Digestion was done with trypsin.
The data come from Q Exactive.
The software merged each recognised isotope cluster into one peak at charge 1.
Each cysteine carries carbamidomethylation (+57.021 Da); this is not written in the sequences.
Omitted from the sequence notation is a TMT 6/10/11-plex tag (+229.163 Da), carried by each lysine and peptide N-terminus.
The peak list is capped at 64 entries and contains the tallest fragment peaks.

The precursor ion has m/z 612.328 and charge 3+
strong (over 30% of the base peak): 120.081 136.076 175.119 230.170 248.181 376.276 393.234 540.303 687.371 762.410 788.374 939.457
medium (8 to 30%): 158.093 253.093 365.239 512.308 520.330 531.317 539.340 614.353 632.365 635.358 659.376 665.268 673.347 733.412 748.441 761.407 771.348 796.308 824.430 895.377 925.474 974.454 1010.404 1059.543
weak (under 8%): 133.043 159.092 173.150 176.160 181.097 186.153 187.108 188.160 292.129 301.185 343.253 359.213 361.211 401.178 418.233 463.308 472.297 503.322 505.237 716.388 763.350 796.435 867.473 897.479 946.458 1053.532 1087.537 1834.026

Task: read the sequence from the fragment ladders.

The 3+ precursor at m/z 612.328 corresponds to a neutral mass of 1833.962 Da.

The y-ion series, read from the C-terminus, with a start of 19.018 (water plus a proton):
y1 376.276: +357.258 = K(+229.16)
y2 463.308: +87.032 = S
y3 520.330: +57.022 = G
y4 635.358: +115.028 = a gap consistent with D
y5 748.441: +113.083 = L/I
Delta mass, final y ion to intact peptide (MH+): 1086.53 = a gap (residues unknown)

b series read N-terminus first; origin at a proton (1.007):
b ion 673.347: +672.340 = a gap (residues unknown)
b ion 788.374: +115.027 = D
b ion 974.454: +186.080 = W
b ion 1087.537: +113.083 = L/I

Together the steps give (672.340 Da)DWLL(115.028 Da)GSK, with each open stretch written as its mass. L is written for L/I.

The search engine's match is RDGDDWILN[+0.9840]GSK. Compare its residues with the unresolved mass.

672.340: [+229.1629]-RDGD, 672.339 by calculation
115.028: N[+0.9840], 115.027 by calculation
Peptide mass: 1833.963 Da (calculated).

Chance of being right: 0.99
Explained peaks:
| m/z | ion |
|---|---|
| 376.276 | y1 |
| 463.308 | y2 |
| 520.330 | y3 |
| 635.358 | y4 |
| 748.441 | y5 |
| 673.347 | b4 |
| 788.374 | b5 |
| 974.454 | b6 |
| 1087.537 | b7 |
| 771.348 | b5-NH3 |
| 946.458 | a6 |
| 1059.543 | a7 |
| 159.092 | imm(W) |
| 230.170 | cleaved tag |